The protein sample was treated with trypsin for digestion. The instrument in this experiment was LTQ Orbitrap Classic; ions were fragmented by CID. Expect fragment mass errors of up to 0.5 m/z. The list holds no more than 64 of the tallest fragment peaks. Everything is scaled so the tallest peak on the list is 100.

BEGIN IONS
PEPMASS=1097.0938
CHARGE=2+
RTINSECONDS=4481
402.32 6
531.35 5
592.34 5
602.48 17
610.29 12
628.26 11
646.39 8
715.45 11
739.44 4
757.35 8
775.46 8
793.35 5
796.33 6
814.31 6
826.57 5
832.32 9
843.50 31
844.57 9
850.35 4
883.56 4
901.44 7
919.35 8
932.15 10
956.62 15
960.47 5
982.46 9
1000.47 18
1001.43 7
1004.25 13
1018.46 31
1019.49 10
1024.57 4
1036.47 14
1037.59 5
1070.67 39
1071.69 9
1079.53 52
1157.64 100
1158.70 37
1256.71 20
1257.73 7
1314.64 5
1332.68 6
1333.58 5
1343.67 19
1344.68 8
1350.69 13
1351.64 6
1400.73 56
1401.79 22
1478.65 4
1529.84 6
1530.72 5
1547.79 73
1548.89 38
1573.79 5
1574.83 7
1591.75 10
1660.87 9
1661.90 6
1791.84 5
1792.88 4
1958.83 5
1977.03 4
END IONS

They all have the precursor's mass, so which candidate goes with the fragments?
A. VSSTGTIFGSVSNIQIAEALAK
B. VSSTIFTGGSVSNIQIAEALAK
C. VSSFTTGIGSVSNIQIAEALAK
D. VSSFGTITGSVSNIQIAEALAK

Answer: A

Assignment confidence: 99%
Ion assignments:
y4	402.32
y5	531.35
y6	602.48
b7-18	628.26
b7	646.39
y7	715.45
b8-18	775.46
b8	793.35
y8-17	826.57
b9-18	832.32
y8	843.50
y8 M+1	844.57
b9	850.35
b10-18	919.35
y9	956.62
y19(2+)	960.47
y20(2+)	1004.25
b11-18	1018.46
b11-18 M+1	1019.49
b11	1036.47
b11 M+1	1037.59
y10	1070.67
y10 M+1	1071.69
y11	1157.64
y11 M+1	1158.70
y12	1256.71
y12 M+1	1257.73
b14-18	1332.68
y13	1343.67
y13 M+1	1344.68
b14	1350.69
b14 M+1	1351.64
y14	1400.73
y14 M+1	1401.79
b15	1478.65
y15-18	1529.84
y15	1547.79
y15 M+1	1548.89
b16-18	1573.79
b16-17	1574.83
b16	1591.75
y16	1660.87
y16 M+1	1661.90
b18	1791.84
b18 M+1	1792.88